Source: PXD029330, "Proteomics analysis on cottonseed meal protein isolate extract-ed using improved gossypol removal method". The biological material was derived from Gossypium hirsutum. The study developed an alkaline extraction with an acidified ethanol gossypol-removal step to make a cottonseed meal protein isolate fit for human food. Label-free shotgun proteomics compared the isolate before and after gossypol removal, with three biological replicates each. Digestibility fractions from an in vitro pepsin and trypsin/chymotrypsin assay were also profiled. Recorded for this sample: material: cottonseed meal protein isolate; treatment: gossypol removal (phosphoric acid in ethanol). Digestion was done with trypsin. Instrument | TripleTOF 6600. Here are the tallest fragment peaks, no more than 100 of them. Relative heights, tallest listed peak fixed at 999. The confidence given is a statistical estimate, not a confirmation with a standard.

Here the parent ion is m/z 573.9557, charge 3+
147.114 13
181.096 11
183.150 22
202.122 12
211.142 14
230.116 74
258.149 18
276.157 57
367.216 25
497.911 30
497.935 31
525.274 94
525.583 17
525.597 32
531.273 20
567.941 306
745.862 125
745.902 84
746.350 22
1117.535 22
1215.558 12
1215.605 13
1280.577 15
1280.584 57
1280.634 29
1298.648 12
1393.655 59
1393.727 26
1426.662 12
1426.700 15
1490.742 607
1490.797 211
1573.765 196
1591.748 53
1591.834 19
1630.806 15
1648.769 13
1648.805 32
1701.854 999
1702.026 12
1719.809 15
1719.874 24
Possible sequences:
1. AGTPLYLINRDDDEK (strong, 90%)
Modifications: none
Chemical formula: C74H118N20O27
Monoisotopic mass: 1718.8475 Da
Precursor mass error: -1.3 ppm
Share of listed intensity explained: 34%
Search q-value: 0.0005
Taxon: Gossypium hirsutum
Neutral mass: 1718.845 Da
Interpreted peaks: 147.11 is y1, 202.12 is a3, 230.12 is b3, 258.15 is y2-H2O, 276.16 is y2, 531.27 is y13 3+, 1117.54 is y9, 1280.63 is y10, 1393.73 is y11, 1426.70 is b13-H2O, 1490.74 is y12, 1573.77 is b14, 1591.83 is y13, 1630.81 is y14-H2O, 1648.81 is y14, 1719.87 is precursor